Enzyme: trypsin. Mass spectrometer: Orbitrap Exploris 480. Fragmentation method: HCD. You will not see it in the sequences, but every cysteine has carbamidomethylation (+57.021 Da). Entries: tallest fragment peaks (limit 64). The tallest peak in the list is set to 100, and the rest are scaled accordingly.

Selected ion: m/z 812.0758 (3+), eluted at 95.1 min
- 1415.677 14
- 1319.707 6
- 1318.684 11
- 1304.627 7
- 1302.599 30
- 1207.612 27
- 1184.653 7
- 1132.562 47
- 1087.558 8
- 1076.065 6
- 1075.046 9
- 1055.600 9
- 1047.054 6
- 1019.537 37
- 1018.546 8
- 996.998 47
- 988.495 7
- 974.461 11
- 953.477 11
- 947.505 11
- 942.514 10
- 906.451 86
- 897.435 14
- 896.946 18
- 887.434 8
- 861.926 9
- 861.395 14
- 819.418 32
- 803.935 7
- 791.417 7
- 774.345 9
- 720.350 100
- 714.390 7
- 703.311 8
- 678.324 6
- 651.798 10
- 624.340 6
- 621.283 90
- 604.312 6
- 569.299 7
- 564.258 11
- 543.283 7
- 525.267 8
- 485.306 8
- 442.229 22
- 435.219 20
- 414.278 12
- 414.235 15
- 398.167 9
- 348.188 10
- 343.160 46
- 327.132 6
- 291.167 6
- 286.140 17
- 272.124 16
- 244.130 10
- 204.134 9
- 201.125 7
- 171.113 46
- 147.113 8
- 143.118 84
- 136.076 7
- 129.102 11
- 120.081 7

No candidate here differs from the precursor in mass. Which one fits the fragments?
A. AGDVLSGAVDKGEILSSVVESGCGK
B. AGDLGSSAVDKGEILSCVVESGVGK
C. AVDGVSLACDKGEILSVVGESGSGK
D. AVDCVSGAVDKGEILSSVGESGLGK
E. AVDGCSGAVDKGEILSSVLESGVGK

Select C (AVDGVSLACDKGEILSVVGESGSGK).

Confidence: 0.99
Labelled peaks: y8 = 720.350 | y7 = 621.283 | y10 = 906.451 | a2 = 143.118 | y20^2 = 996.998 | y23^2 = 1132.562 | b4 = 343.160 | b2 = 171.113 | y11 = 1019.537 | y9 = 819.418 | b13 = 1302.599 | b5 = 442.229 | y5 = 435.219 | y18^2 = 896.946 | b3 = 286.140 | internal-VDG = 272.124 | a5 = 414.235 | b14 = 1415.677 | y14 = 1318.684 | y19^2 = 953.477 | y6 = 564.258 | y1-18 = 129.102 | b13^2 = 651.798 | internal-DK = 244.130 | y4 = 348.188 | y22^2 = 1075.046 | y2 = 204.134 | y1 = 147.113 | internal-SL = 201.125 | y20-17^2 = 988.495 | b7-18 = 624.340 | y3 = 291.167